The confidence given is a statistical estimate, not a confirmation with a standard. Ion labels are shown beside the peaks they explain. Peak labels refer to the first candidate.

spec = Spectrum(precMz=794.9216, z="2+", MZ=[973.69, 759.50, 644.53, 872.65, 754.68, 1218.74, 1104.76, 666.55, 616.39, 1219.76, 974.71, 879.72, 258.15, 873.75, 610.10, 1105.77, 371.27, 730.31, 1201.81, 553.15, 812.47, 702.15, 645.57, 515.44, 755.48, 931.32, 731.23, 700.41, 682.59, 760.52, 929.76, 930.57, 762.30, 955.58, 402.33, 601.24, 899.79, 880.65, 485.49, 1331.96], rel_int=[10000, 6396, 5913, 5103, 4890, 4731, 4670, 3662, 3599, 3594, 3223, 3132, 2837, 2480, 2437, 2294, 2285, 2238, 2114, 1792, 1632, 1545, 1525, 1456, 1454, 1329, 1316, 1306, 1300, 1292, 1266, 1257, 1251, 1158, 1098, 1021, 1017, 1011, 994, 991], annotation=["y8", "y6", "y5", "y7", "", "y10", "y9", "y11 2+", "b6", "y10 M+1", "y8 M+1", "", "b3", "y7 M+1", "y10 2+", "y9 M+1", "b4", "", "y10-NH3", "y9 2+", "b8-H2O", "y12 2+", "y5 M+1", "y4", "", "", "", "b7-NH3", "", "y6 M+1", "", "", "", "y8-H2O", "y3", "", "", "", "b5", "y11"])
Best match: [+42.0106]-SGALNMTLDEIVKR
Reliability: high, 99%
PTMs: acetylation on the N-terminus; Chemical formula: C67H117N19O23S; Monoisotopic mass: 1587.8290 Da; Bond coverage: 10 of 13; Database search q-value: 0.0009; Observed mass: 1587.829 Da

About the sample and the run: Origin (species): Arabidopsis thaliana. Proteins were digested with trypsin. Analysis was carried out on LTQ Orbitrap Velos. Fragment masses are of low resolution, good to about 0.5 m/z.